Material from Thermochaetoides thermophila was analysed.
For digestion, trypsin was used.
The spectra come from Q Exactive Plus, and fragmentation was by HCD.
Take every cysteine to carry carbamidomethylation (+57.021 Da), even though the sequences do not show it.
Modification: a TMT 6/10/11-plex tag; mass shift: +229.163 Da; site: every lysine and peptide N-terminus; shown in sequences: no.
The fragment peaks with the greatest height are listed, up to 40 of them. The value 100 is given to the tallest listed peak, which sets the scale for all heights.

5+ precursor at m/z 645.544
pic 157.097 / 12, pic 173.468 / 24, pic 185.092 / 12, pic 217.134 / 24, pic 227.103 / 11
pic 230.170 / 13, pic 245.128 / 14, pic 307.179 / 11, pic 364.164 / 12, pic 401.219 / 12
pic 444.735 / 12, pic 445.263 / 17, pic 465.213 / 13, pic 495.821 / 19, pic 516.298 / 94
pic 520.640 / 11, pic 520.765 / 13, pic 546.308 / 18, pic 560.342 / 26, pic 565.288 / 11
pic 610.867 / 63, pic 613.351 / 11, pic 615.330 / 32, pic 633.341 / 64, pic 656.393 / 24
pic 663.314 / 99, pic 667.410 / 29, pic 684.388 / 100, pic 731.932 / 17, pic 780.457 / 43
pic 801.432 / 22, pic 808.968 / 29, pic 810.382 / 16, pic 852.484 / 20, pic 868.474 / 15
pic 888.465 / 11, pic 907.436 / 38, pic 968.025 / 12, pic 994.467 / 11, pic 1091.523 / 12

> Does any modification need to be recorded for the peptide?
None to report.

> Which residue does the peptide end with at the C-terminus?
K, lysine.

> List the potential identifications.
ASASSPASSTAAAGSSSGPELTEEQKK
Assignment confidence: 99%

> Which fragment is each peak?
633.34	b5
610.87	y6^2
780.46	y9^2
615.33	b5-18
808.97	y10^2
667.41	y7^2
560.34	y5^2
801.43	b7
852.48	y11^2
495.82	y4^2
546.31	b4
731.93	y8^2
230.17	intact tag
968.03	y14^2
888.47	b8
520.64	y9^3

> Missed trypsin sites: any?
Yes; the enzyme missed 1, after K26.